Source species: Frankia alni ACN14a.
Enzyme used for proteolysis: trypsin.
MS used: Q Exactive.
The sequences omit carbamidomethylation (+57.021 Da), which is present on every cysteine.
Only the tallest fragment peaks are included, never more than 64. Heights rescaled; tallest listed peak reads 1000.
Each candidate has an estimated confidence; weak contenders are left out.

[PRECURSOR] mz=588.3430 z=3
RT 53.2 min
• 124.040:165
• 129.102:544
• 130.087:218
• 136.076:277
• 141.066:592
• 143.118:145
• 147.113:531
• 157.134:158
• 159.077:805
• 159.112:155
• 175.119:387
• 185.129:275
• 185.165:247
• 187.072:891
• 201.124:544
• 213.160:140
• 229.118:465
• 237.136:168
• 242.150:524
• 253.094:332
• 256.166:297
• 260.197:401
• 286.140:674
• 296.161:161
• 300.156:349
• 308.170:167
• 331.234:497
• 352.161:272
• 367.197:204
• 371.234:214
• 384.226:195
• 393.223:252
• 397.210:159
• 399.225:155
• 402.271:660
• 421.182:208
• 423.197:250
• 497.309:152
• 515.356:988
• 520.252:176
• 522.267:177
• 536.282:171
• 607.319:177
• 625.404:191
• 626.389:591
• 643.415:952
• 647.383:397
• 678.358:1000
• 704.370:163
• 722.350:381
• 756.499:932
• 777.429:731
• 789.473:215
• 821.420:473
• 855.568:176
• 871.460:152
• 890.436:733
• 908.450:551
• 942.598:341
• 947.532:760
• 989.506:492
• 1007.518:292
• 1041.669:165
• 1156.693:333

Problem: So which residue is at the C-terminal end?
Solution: Residue: lysine (K).

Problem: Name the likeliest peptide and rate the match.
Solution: GEIAVHDVSVLQLAALK
Confidence: firm
Next best: none in contention

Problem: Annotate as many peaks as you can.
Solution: y5 (515.356) | y6 (643.415) | y7 (756.499) | b2 (187.072) | a2 (159.077) | b9-H2O (890.436) | y4 (402.271) | y6-NH3 (626.389) | b9 (908.450) | y1-H2O (129.102) | y1 (147.113) | internal LQ (242.150) | y3 (331.234) | b10-H2O (989.506) | b8 (821.420) | y2 (260.197) | y12++ (647.383) | b7 (722.350) | b3 (300.156) | y9 (942.598) | y11 (1156.693) | internal HD (253.094) | internal LAA (256.166) | b10 (1007.518) | internal IA (185.129) | internal VHD (352.161) | internal AVHD (423.197) | internal VL-CO (185.165) | y1-NH3 (130.087) | internal QLAA (384.226) | b6 (607.319) | y8 (855.568) | internal VH (237.136) | internal AVH (308.170) | y10 (1041.669) | internal IA-CO (157.134) | internal VL (213.160)

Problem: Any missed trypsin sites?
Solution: No site was missed.

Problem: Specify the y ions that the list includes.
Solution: y1, y2, y3, y4, y5, y6, y7, y8, y9, y10, y11 and y12.

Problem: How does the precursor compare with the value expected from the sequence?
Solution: The m/z should be 588.3402 in theory, so the error is +4.7 ppm.